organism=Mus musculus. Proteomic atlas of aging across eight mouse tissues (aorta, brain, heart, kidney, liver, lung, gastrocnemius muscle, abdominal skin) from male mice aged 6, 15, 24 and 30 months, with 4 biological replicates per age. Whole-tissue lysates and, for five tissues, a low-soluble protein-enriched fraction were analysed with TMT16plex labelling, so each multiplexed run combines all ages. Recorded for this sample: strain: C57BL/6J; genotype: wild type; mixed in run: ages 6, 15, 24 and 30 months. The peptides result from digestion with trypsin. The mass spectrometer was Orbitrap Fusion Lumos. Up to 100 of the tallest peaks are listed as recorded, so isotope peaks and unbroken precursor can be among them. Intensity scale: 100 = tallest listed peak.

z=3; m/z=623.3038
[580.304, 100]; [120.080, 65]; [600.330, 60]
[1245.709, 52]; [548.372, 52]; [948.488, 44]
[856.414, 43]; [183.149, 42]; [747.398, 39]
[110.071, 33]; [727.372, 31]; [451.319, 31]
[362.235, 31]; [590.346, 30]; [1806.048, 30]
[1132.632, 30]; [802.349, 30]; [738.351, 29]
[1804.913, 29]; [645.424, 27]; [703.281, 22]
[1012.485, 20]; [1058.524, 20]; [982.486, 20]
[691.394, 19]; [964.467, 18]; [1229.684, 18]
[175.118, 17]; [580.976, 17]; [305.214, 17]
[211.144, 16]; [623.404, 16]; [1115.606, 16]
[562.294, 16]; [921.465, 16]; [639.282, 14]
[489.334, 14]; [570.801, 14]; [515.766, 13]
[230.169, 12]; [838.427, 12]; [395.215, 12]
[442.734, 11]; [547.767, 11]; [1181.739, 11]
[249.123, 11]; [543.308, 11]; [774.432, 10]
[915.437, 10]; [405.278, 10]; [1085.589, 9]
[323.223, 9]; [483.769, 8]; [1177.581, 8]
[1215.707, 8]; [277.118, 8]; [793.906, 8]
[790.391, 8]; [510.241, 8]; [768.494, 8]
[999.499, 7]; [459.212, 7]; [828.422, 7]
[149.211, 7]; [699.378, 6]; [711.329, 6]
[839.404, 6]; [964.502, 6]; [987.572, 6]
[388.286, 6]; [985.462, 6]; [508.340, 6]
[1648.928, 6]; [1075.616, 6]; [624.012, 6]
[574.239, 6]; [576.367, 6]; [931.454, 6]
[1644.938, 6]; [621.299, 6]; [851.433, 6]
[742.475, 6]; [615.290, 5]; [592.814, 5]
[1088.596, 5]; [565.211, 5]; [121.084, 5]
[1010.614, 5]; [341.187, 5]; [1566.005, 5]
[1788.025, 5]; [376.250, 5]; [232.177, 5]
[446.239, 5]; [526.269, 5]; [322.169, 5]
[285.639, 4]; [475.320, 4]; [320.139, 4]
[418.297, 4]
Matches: {"(+304.21)-GW(+31.99)FEPIVEDM(+15.99)HR": "probable, 85%", "(+304.21)-GW(+31.99)FEPIVEDMH(+15.99)R": "outside chance, 5%"}
Modifications: a TMTpro tag on the N-terminus, dioxidation on W2 and oxidation on M10 | Formula: C77[13C]7H123N19[15N]2O25S | Theoretical neutral mass: 1866.8895 Da | Matched intensity: 37% | From protein: Apolipoprotein E (Apoe, P08226) | Protein positions: 273-284 | Observed mass: 1866.890 Da
Fragment assignments, taking the likeliest candidate: {"175.12": "y1", "459.21": "y3", "574.24": "y4", "703.28": "y5", "802.35": "y6", "915.44": "y7", "1012.49": "y8", "362.24": "b1", "580.30": "b2", "727.37": "b3", "856.41": "b4", "395.22": "y3-CH4SO", "510.24": "y4-CH4SO", "639.28": "y5-CH4SO", "738.35": "y6-CH4SO", "851.43": "y7-CH4SO", "948.49": "y8-CH4SO", "562.29": "b2-H2O", "699.38": "a3", "828.42": "a4", "110.07": "H immonium", "120.08": "F immonium", "305.21": "whole tag", "121.08": "F immonium 13C"}